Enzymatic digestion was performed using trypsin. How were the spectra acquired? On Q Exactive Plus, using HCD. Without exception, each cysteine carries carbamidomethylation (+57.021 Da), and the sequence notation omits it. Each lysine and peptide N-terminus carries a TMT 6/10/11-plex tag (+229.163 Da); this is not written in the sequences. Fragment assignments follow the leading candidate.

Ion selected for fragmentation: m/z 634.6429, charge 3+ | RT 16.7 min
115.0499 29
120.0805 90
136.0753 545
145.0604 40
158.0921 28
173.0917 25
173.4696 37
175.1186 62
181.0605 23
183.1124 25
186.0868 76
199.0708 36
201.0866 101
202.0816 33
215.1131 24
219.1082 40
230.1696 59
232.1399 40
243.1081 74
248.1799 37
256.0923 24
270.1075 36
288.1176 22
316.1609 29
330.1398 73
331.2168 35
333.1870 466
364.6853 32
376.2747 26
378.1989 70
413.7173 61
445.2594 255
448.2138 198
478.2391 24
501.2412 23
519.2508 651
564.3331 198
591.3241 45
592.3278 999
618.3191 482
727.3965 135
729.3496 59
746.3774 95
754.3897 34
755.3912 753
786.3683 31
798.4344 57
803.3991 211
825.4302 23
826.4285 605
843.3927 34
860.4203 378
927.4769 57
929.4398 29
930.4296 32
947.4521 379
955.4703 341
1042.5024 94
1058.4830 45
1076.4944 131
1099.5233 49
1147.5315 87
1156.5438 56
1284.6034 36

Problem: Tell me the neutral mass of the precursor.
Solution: 1900.907 Da, where the mass equals 3 times (m/z − 1.00728).

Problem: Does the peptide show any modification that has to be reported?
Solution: No reportable modification.

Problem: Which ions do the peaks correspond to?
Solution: 175.1186 (y1 +R) | 232.1399 (y2 +G) | 333.1870 (y3 +T) | 448.2138 (y4 +D) | 519.2508 (y5 +A) | 618.3191 (y6 +V) | 746.3774 (y7 +Q) | 803.3991 (y8 +G) | 860.4203 (y9 +G) | 947.4521 (y10 +S) | 1076.4944 (y11 +E) | 1147.5315 (y12 +A) | 331.2168 (b1 +T) | 445.2594 (b2 +N) | 592.3278 (b3 +F) | 755.3912 (b4 +Y) | 826.4285 (b5 +A) | 955.4703 (b6 +E) | 1042.5024 (b7 +S) | 1099.5233 (b8 +G) | 1156.5438 (b9 +G) | 1284.6034 (b10 +Q) | 158.0921 (y1-NH3) | 215.1131 (y2-NH3) | 316.1609 (y3-NH3) | 501.2412 (y5-H2O) | 364.6853 (y7-H2O++) | 843.3927 (y9-NH3) | 929.4398 (y10-H2O) | 930.4296 (y10-NH3) | 1058.4830 (y11-H2O) | 564.3331 (a3) | 727.3965 (a4) | 798.4344 (a5) | 927.4769 (a6) | 115.0499 (internal-GG) | 145.0604 (internal-SG) | 173.0917 (internal-AE-CO) | 186.0868 (internal-GQ) | 201.0866 (internal-AE) | 202.0816 (internal-SGG) | 243.1081 (internal-GGQ) | 270.1075 (internal-AES-H2O) | 288.1176 (internal-AES) | 330.1398 (internal-SGGQ) | 120.0805 (imm F) | 136.0753 (imm Y) | 230.1696 (cleaved tag)

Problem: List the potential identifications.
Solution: TNFYAESGGQVADTGR (confidence 0.99)

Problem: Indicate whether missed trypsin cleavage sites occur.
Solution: Missed cleavages: none.